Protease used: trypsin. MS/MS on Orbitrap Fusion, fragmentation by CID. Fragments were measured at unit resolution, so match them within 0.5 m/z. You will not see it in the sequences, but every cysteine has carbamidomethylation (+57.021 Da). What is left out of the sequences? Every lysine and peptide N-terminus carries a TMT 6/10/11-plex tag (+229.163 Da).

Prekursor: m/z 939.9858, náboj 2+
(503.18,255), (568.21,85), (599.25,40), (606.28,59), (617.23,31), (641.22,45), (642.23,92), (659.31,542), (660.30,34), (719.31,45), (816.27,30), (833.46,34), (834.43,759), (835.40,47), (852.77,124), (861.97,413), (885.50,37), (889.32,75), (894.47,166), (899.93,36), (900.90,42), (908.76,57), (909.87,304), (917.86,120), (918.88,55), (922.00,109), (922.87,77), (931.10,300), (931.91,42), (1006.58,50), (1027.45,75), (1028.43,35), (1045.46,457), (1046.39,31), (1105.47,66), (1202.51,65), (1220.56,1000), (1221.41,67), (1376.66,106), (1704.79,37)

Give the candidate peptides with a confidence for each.
TFQLDTAVDRPCAR
Match confidence: 0.99

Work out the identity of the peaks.
503.18  y4+
606.28  b3+
641.22  y5-H2O+
642.23  y5-NH3+
659.31  y5+
660.30  y5+ 13C
719.31  b4+
816.27  b5-H2O+
834.43  b5+
835.40  b5+ 13C
852.77  b13++
931.10  precursor-H2O++
1006.58  b7+
1027.45  y9-H2O+
1045.46  y9+
1046.39  y9+ 13C
1105.47  b8+
1202.51  b9-H2O+
1220.56  b9+
1221.41  b9+ 13C
1376.66  b10+
1704.79  b13+

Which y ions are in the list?
y4, y5 and y9.

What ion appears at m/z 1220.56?
m/z 1220.56, ion b9+, the first 9 residues (TFQLDTAVD), charge 1+.

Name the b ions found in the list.
b3, b4, b5, b7, b8, b9, b10 and b13.